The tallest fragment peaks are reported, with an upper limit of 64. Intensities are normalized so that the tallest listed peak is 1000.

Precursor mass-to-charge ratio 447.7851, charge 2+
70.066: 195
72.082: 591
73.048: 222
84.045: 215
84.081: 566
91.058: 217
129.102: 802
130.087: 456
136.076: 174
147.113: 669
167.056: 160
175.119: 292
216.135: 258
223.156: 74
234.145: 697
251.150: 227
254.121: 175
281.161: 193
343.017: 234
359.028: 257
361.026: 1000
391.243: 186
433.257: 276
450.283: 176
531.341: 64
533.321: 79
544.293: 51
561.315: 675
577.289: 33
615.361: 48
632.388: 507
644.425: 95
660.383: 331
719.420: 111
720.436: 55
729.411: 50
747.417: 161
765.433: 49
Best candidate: IHITVRR - probable, 90%
PTMs: none | Molecular formula: C39H71N15O9 | Calculated mass: 893.5559 Da | Precursor mass error: -0.3 ppm | Share of listed intensity explained: 14% | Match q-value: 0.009 | From protein: Nuclear RNA export factor 1 (Nxf1, Q99JX7) | Species: Mus musculus | Order not shown by the fragments: T4-R6
Peak identities: 175.119 (y1+); 531.341 (y4+); 644.425 (y5+); 391.243 (y6++); 251.150 (b2+); 223.156 (a2+); 72.082 (imm. V)

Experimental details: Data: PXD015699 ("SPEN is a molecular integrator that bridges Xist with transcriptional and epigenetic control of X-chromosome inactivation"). The sample analysed here came from Mus musculus. Recorded for this sample: material: nuclear extract; extract: GFP-trap immunoprecipitate. Protease for the digest: trypsin. Note that the data were acquired on Q Exactive HF-X with HCD fragmentation.